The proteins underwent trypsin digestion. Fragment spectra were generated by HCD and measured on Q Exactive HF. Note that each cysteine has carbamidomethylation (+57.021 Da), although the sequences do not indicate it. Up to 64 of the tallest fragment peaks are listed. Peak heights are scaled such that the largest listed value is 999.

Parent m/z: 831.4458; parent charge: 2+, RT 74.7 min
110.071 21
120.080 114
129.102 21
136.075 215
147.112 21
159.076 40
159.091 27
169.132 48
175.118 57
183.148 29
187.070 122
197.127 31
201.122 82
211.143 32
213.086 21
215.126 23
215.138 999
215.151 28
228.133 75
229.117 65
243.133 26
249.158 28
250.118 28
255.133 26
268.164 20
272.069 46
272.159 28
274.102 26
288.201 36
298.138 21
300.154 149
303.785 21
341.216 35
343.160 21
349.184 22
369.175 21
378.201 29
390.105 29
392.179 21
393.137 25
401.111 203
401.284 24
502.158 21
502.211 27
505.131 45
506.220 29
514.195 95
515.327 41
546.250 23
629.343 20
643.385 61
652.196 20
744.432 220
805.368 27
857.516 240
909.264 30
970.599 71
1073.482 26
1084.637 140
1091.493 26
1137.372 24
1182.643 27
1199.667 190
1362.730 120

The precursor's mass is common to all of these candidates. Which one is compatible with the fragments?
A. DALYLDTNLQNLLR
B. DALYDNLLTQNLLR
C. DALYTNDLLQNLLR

Select B (DALYDNLLTQNLLR). Matching b and y ions: 9 for A, 14 for B and 9 for C.

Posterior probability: 0.99
Assignments:
ion	m/z
imm Y	136.075
a2	159.076
y1	175.118
b2	187.070
internal-LT-H2O	197.127
internal-LT	215.138
internal-NL	228.133
a3	272.159
y2	288.201
b3	300.154
internal-NLL	341.216
internal-DNL	343.160
internal-LYD	392.179
internal-YDN	393.137
y3	401.284
internal-LYDN	506.220
y4	515.327
y5	643.385
y6	744.432
b7	805.368
y7	857.516
y8	970.599
y9	1084.637
y10-NH3	1182.643
y10	1199.667
y11	1362.730